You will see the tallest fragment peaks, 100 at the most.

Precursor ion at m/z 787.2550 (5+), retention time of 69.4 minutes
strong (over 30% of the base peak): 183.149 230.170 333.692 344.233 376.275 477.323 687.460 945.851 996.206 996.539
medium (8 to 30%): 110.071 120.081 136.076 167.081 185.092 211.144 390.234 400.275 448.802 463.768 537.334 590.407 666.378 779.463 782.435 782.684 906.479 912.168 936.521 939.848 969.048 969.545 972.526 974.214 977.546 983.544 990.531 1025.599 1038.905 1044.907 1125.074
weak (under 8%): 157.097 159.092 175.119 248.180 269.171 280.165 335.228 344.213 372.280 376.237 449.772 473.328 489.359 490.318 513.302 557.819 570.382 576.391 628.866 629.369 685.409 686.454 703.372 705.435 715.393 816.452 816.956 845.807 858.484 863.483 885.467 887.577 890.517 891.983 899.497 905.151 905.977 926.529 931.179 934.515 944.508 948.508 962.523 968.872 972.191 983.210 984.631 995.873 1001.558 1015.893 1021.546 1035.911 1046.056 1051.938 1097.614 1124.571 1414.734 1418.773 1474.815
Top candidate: (+229.16)-GIHELFVPENK(+229.16)VDQIRAEAETLPSLPITK(+229.16)
Certainty: very strong
Formula: C170[13C]12H298N41[15N]3O51
Theoretical neutral mass: 3931.2391 Da
Error: -0.1 ppm
Backbone bonds with an ion: 16 of 28
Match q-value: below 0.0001
From protein: Bifunctional 3'-phosphoadenosine 5'-phosphosulfate synthase 2 (Papss2, O88428)
Position in protein: 224-252
Organism: Mus musculus
Fragment annotation: imm H 110.071; imm F 120.081; internal PS-28 157.097; internal PS-18 167.081; internal LP-28 183.149; internal PS 185.092; internal LP 211.144; cleaved tag 230.170; b3^2 269.171; b4^2 333.692; y4-18^2 335.228; y4^2 344.233; a2 372.280; y1 376.275; b5^2 390.234; b2 400.275; b6^2 463.768; y2 477.323; b7^2 513.302; b3 537.334; y3 590.407; b4 666.378; y4 687.460; b5 779.463; y6 887.577; b20^3 912.168; b6 926.529; b21^3 945.851; b13^2 969.048; b13^2 13C 969.545; b22^3 983.544; y7 984.631; b23^3 1015.893; b7 1025.599; b24^3 1044.907; y24^3 1051.938; b22^2 1474.815

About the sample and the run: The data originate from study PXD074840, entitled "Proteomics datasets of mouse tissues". Material from Mus musculus was analysed. Sample details: strain: C57BL/6N; sex: male and female mixed in TMT set. Enzyme used for proteolysis: trypsin. Fragment spectra were generated by HCD and measured on Orbitrap Exploris 240.